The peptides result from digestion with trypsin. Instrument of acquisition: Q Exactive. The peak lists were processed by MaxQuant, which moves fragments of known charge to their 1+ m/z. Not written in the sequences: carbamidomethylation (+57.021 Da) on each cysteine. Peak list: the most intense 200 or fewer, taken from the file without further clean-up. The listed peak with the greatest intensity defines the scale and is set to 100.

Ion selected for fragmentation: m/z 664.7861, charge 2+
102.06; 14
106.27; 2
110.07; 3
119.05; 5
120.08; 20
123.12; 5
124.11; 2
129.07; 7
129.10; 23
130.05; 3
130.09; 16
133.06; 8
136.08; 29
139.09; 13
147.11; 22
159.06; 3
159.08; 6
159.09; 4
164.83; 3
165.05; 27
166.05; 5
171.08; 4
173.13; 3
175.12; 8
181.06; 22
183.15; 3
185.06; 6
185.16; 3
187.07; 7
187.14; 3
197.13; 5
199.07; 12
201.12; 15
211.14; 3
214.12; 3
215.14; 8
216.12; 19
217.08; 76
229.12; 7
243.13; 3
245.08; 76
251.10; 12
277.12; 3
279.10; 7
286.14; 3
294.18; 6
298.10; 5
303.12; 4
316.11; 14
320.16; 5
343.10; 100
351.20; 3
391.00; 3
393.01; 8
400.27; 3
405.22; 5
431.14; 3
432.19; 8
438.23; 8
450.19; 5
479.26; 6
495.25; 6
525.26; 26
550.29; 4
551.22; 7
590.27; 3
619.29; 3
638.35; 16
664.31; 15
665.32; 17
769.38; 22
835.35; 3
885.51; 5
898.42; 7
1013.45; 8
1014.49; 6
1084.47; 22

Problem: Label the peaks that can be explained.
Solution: imm. E (102.06), imm. F (120.08), y1-18 (129.10), y1-17 (130.09), y1 (147.11), a2 (217.08), b2 (245.08), y2 (294.18), b3-18 (298.10), b3 (316.11), y3 (351.20), b4 (431.14), y4 (438.23), y5 (525.26), y6 (638.35), y7 (769.38), y8 (898.42), y9 (1013.45)

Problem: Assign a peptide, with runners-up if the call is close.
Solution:
#1 DEADEMLSSGFK (99%)